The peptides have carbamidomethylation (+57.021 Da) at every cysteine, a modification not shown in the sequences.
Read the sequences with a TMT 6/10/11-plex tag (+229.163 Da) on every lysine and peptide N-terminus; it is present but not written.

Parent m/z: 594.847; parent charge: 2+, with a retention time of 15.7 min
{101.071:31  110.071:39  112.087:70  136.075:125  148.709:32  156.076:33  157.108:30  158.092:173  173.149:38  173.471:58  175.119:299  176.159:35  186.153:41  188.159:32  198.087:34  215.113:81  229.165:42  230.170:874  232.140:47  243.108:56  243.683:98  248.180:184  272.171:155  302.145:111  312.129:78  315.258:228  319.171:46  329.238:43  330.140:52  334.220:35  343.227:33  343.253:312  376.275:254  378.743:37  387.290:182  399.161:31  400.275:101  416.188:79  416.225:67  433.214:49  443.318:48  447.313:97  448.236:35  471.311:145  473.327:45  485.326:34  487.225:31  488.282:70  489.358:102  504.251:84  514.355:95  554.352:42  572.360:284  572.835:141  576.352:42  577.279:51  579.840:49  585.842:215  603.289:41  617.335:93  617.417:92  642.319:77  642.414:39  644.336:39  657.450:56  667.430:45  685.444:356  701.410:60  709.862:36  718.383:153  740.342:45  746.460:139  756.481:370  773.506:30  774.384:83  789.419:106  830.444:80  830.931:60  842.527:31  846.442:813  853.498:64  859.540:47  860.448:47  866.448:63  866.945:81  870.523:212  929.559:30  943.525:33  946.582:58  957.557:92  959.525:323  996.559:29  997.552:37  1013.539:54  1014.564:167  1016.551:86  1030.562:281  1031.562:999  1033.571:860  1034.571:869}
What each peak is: y1 at 175.119, y2 at 232.140, y3 at 319.171, y4 at 433.214, y5 at 504.251, y6 at 617.335, y7 at 718.383, y8 at 789.419, y9 at 846.442, b1 at 343.253, b2 at 400.275, b3 at 471.311, b4 at 572.360, b5 at 685.444, b6 at 756.481, b7 at 870.523, b8 at 957.557, y1-H2O at 157.108, y1-NH3 at 158.092, y2-NH3 at 215.113, y3-NH3 at 302.145, y4-NH3 at 416.188, y5-NH3 at 487.225, b4-H2O at 554.352, b5-H2O at 667.430, b7-NH3 at 853.498, b9-H2O at 996.559, b9-NH3 at 997.552, a1 at 315.258, a3 at 443.318, a5 at 657.450, a7 at 842.527, a8 at 929.559, prec-H2O²⁺ at 585.842, int. ANSG at 330.140, R-NH3 immonium at 112.087, intact tag at 230.170
Sequences that fit: {"LGATLANSGR": "very high"}
Modifications: only the fixed ones
Elemental formula: C47[13C]4H90N15[15N]O16
Theoretical neutral mass: 1187.6825 Da
Intensity explained: 45%
Bonds covered: 9 of 9
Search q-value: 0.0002
Protein match: Peroxisomal targeting signal receptor (CTHT_0008970, G0S072)
Protein positions: 515-524
Precursor neutral mass: 1187.679 Da

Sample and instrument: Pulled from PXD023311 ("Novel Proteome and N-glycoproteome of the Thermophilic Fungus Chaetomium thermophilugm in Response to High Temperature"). Sample: Thermochaetoides thermophila. Sample details: strain: CGMCC 3.17990; material: mycelium; medium: CCM medium; time: 3 days growth; temperature: 30, 50 and 55 °C mixed in one TMT set; fraction: 9. The protease used was trypsin. Which instrument and fragmentation? Q Exactive Plus and HCD.